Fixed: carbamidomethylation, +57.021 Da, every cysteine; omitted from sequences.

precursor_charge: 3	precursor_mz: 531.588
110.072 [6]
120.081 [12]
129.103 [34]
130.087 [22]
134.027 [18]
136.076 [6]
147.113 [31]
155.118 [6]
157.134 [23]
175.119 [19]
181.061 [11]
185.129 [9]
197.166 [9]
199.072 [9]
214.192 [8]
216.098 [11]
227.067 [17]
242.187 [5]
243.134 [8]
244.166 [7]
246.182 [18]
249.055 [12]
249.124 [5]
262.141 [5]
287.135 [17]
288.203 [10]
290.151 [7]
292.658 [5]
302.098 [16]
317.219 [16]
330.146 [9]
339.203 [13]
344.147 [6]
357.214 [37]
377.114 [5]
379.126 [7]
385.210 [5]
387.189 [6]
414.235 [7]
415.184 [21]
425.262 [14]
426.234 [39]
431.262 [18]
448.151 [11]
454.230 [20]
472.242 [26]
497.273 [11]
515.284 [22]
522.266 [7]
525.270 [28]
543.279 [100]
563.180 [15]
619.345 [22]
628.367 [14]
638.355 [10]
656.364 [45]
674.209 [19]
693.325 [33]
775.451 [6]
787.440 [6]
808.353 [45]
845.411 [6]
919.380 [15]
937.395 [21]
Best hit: KLDDAIEDCTN[Deamidated]AVK
Chance of being right: 0.99
Close rivals: nothing close
Modified residues: deamidation on N11
Monoisotopic mass: 1591.7400 Da
Bonds covered: 10 of 13
Protein match: DnaJ homolog subfamily C member 7 (DNAJC7, Q99615)
Neutral mass: 1591.742 Da
Annotated peaks: 129.103 y(1)-H2O, 130.087 y(1)-NH3, 147.113 y(1), 157.134 int(AI-CO), 185.129 int(AI), 214.192 a(2), 242.187 b(2), 243.134 int(IE), 246.182 y(2), 302.098 int(DDA), 317.219 y(3), 339.203 b(3)-H2O, 344.147 int(LDD), 357.214 b(3), 377.114 int(DCT), 387.189 int(TN[Deamidated]AV), 414.235 y(4)-H2O, 415.184 int(LDDA), 448.151 int(CTN[Deamidated]A), 454.230 b(4)-H2O, 472.242 b(4), 515.284 y(5)-H2O, 525.270 b(5)-H2O, 543.279 b(5), 628.367 a(6), 638.355 b(6)-H2O, 656.364 b(6), 693.325 y(6), 808.353 y(7), 919.380 y(8)-H2O, 937.395 y(8)

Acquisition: The analysed material came from Homo sapiens. Protease: trypsin. Fragmentation was done with HCD.